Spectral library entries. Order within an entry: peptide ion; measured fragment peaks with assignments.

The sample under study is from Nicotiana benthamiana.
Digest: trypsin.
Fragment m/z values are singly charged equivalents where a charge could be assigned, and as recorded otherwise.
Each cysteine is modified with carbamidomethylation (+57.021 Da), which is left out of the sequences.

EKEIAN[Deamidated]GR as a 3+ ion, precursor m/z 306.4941
102.055  15% a1
110.071  4%
112.087  3% imm(R-17)
116.071  3%
120.081  10%
129.066  6%
129.102  25%
130.050  2%
130.086  4%
147.113  8%
155.081  8%
157.097  10%
158.092  8% y1-17
171.949  2%
174.087  2% y3(2+)
175.119  20% y1
179.954  6%
185.081  5%
185.092  3% b3-18(2+)
187.108  9%
197.129  3%
209.606  4% y4(2+)
215.114  6% y2-17
215.140  2%
218.631  12%
222.124  4%
226.156  5%
227.637  33%
228.135  10%
232.140  68% y2
236.642  4%
240.134  22% b2-18
240.644  4%
244.165  21%
249.649  3%
258.145  8% b2
286.152  10%
302.148  5%
303.177  16%
329.157  5% y3-18
330.140  11% y3-17
346.183  10%
347.167  100% y3
351.166  14%
368.192  3%
369.177  31% b3-18
386.203  14% y7-17(2+)
387.184  8% b3
397.254  5%
399.228  6%
413.204  3%
418.204  28% y4
436.255  3%
440.214  3%
454.266  10%
455.262  17%
458.225  3%
464.250  4%
472.276  2% a4
482.261  29% b4-18
500.270  9% b4
512.282  45%
531.288  2% y5
611.349  9%
Assignment confidence: almost certain

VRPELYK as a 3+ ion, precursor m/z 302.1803
112.087  7% imm(R-17)
115.087  5%
120.081  25% b2-17(2+)
128.107  21%
129.102  36% y1-18
130.086  23% y1-17
131.118  20%
136.076  23% imm(Y)
143.118  16%
147.113  41% y1
171.112  7%
175.119  31%
181.097  7%
185.103  11%
197.128  7%
199.107  8%
199.180  6%
208.108  3%
209.092  10%
211.181  6%
215.139  3%
217.133  12%
225.123  6%
227.102  6%
227.176  3%
227.642  5%
239.150  56% b2-17
242.149  5%
246.156  7%
249.160  3%
256.177  16% b2
310.176  27% y2
340.186  7% internal PEL
345.224  21%
360.154  8%
361.245  3%
363.205  3%
364.209  3%
383.204  6% internal RPE
386.708  39%
394.228  4% y6-18(2+)
400.231  3%
418.241  25%
423.262  6% y3
432.245  8%
448.277  11%
454.277  3% a4
470.203  15%
482.272  28% b4
496.288  7% internal RPEL
534.291  14% y4-18
552.303  10% y4
565.309  45%
583.326  6%
585.289  16%
631.345  17% y5-18
631.356  6%
644.349  3%
649.355  30% y5
659.348  6%
662.362  88%
755.384  6%
773.395  100%
805.456  47% y6
Assignment confidence: almost certain